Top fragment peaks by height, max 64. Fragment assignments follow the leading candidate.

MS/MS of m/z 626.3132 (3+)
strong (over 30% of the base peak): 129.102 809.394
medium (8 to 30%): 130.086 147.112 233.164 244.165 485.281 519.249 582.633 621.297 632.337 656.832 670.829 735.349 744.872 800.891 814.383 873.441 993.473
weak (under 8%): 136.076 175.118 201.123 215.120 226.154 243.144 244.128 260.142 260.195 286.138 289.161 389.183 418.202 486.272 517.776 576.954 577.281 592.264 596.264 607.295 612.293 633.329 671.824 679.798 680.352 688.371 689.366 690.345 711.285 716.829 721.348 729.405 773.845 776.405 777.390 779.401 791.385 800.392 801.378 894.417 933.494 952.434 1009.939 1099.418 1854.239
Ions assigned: 129.102 is y1-H2O, 130.086 is y1-NH3, 147.112 is y1, 260.142 is b2, 260.195 is y2, 389.183 is b3, 582.633 is y15+++, 680.352 is y12++, 716.829 is b12++, 744.872 is y13++, 773.845 is b13++, 800.392 is y14-H2O++, 800.891 is y14-H2O++ 13C, 809.394 is y14++, 873.441 is y15++
Peptide call: MKEEMDRAQAELNALK [very strong]
Molecular formula: C77H133N23O27S2 | Precursor error: -0.3 ppm | Bonds covered: 8 of 15 | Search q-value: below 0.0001 | Organism: Homo sapiens | Precursor neutral mass: 1875.918 Da
Looks chimeric with: HSLEEDEGSDFITENR [z=3] - 175.118 is y1, 289.161 is y2, 418.202 is y3, 519.249 is y4, 596.264 is b5, 632.337 is y5, 779.401 is y6, 1099.418 is b10

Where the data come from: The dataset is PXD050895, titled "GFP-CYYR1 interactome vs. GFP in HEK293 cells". The specimen is from Homo sapiens. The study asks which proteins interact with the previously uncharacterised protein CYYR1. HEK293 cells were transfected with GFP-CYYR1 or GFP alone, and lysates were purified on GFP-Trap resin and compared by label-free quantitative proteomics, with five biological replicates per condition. Sample details: strain: HEK293; material: cell lysate; extract: GFP-Trap affinity pull-down. Digestion protease: trypsin. Instrument: Q Exactive HF-X, HCD.